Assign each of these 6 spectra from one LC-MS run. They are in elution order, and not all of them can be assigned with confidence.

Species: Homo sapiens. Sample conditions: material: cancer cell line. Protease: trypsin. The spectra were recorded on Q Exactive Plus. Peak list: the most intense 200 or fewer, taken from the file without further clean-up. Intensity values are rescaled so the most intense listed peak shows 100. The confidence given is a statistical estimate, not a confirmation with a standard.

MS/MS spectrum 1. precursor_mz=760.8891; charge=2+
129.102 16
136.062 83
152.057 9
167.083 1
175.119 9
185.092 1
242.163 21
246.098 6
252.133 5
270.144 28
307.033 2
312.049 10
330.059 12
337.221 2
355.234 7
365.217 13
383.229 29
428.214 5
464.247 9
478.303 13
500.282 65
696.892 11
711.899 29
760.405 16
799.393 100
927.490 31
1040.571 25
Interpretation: S[+79.9663]SIIIKPSDPVER, 0.50 or SS[+79.9663]IIIKPSDPVER, 0.45
Localization is not certain.
Peak identities (best match):
- 799.393: y7+
- 500.282: y4+
- 927.490: y8+
- 383.229: b4-H3PO4+
- 711.899: parent-H3PO4++
- 270.144: b3-H3PO4+
- 1040.571: y9+
- 464.247: y8++
- 175.119: y1+
- 428.214: int. KPSD
- 167.083: int. PS-H2O
- 185.092: int. PS

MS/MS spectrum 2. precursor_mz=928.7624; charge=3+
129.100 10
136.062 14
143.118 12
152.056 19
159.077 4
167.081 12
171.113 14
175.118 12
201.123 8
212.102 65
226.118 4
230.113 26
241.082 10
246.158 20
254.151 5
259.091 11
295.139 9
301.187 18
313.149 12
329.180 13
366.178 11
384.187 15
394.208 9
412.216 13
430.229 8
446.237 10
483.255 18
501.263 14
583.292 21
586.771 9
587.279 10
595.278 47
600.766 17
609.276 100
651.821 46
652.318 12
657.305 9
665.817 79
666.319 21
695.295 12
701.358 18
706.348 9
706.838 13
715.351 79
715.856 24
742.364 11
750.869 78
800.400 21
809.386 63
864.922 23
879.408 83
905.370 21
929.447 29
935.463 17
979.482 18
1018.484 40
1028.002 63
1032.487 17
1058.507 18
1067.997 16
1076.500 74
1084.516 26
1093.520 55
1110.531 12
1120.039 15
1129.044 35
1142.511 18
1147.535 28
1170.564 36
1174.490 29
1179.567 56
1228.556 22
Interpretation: ASAVTAMGQLSSQGLHAPTS[+79.9663]PEHAEAR, 0.90 or ASAVTAMGQLSSQGLHAPT[+79.9663]SPEHAEAR, 0.05
Localization is not certain.
Peak identities (best match):
- 1076.500: y10-H3PO4+
- 212.102: b3-H2O+
- 809.386: y7+
- 1028.002: y20-H3PO4++
- 1179.567: y23-H3PO4++
- 1093.520: y21-H3PO4++
- 1129.044: y22-H3PO4++
- 1174.490: y10+
- 1147.535: y11-H3PO4+
- 230.113: b3+
- 1228.556: y23++
- 583.292: y5+
- 246.158: y2+
- 301.187: a4+
- 1142.511: y21++
- 483.255: b6-H2O+
- 935.463: y18-H3PO4++
- 1067.997: y20-H2O++
- 501.263: b6+
- 412.216: b5-H2O+
- 329.180: b4+
- 175.118: y1+
- 446.237: y4+
- 430.229: b5+
- 159.077: b2+

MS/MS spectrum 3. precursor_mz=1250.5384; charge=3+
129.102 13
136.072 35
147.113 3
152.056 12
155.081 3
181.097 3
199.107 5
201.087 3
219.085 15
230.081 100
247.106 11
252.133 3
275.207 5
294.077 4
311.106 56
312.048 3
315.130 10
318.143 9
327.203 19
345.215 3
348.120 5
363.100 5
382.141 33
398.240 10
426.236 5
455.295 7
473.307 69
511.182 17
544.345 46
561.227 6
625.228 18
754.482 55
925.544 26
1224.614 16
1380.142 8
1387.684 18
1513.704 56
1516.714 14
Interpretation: YM[+15.9949]AENPTAGVVQEEEEDNLEYDS[+79.9663]DGNPIAPTKK, 0.90
Peak identities:
- 473.307: y4+
- 311.106: b2+
- 754.482: y7+
- 544.345: y5+
- 382.141: b3+
- 925.544: y9+
- 327.203: int. VVQ
- 1387.684: y13-H3PO4+
- 625.228: b5+
- 511.182: b4+
- 1224.614: y12-H3PO4+
- 1516.714: y14-H3PO4+
- 129.102: y1-H2O+
- 247.106: b2-CH4SO+
- 315.130: int. AEN
- 398.240: int. APTK
- 318.143: b3-CH4SO+
- 455.295: y4-H2O+
- 561.227: b5-CH4SO+
- 348.120: int. M[+15.9949]AE
- 199.107: int. PT
- 426.236: int. PTAGV
- 275.207: y2+
- 201.087: int. AE
- 181.097: int. PT-H2O
- 147.113: y1+

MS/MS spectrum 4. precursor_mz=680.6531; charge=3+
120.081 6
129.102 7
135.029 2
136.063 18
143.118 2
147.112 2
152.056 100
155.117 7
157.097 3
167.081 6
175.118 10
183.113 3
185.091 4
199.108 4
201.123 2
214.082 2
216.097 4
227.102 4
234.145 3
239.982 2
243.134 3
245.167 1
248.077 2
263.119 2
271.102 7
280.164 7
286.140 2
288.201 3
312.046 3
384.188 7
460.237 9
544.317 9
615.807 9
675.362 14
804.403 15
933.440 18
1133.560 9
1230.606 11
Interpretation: S[+79.9663]NSISQIPSLEEMQQLR, 0.45 or SNS[+79.9663]ISQIPSLEEMQQLR, 0.35 or SNSIS[+79.9663]QIPSLEEMQQLR, 0.15
Localization is not certain.
Peak identities (best match):
- 933.440: y7+
- 804.403: y6+
- 675.362: y5+
- 1230.606: y10+
- 175.118: y1+
- 615.807: y10++
- 1133.560: y9+
- 544.317: y4+
- 384.188: b4-H3PO4+
- 271.102: b3-H3PO4+
- 288.201: y2+

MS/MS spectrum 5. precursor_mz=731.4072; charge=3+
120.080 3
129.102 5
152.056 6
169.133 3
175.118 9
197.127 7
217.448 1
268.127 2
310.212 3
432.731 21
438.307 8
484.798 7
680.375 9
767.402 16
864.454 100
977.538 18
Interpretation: KPVIPVLS[+79.9663]STILPSTYQIR, 0.40 or KPVIPVLSS[+79.9663]TILPSTYQIR, 0.35 or KPVIPVLSST[+79.9663]ILPSTYQIR, 0.10
Localization is not certain.
Peak identities (best match):
- 864.454: y7+
- 432.731: y7++
- 977.538: y8+
- 767.402: y6+
- 680.375: y5+
- 175.118: y1+
- 438.307: b4+
- 197.127: int. PV
- 310.212: int. PVI
- 169.133: int. PV-CO

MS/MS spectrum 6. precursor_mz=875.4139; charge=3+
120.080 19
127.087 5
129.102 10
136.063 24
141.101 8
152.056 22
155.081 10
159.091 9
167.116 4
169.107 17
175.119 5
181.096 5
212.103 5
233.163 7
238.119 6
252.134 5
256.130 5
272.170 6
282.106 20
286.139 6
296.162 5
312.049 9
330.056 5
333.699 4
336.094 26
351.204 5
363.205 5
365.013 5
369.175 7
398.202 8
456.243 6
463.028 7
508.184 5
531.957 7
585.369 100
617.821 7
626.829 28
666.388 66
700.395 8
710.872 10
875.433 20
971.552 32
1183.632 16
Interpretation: FLQTEDSWVPAS[+79.9663]PDTGLDPLTVR, 0.90
Peak identities:
- 585.369: y5+
- 971.552: y9+
- 626.829: y12-H3PO4++
- 336.094: int. PAS[+79.9663]
- 120.080: imm(F)
- 1183.632: y11+
- 710.872: y14-H3PO4++
- 159.091: imm(W)
- 700.395: y6+
- 233.163: a2+
- 286.139: int. GLD
- 175.119: y1+